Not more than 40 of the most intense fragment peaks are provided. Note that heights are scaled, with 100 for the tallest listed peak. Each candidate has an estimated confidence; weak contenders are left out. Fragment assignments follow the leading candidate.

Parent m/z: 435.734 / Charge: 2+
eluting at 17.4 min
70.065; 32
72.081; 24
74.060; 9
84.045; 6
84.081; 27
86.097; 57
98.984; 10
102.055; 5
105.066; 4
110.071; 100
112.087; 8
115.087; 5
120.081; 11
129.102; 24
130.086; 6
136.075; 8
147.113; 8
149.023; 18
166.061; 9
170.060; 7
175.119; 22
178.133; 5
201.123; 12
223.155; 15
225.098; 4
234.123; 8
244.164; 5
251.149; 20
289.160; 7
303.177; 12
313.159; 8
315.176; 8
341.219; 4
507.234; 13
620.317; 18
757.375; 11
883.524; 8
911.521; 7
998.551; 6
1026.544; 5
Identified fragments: immonium T at 74.060 | immonium L/I at 86.097 | immonium H at 110.071 | immonium R-NH3 at 112.087 | y1 at 175.119 | a2 at 223.155 | b2 at 251.149 | b5++ at 313.159 | y4 at 507.234 | y5 at 620.317 | y6 at 757.375
Proposed sequence: LHITC[+57.0215]AR
Reliability: 0.99
Calculated mass: 869.4542 Da; Share of listed intensity explained: 49%; From protein: WD-repeat protein, putative (A0A3Q0KHR2); Location: 325-331; Taxon: Schistosoma mansoni

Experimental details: Sample from Schistosoma mansoni. Recorded for this sample: material: male posterior third (back end); time: adult, 45 days after mouse infection; sex: male. Digestion protease: trypsin.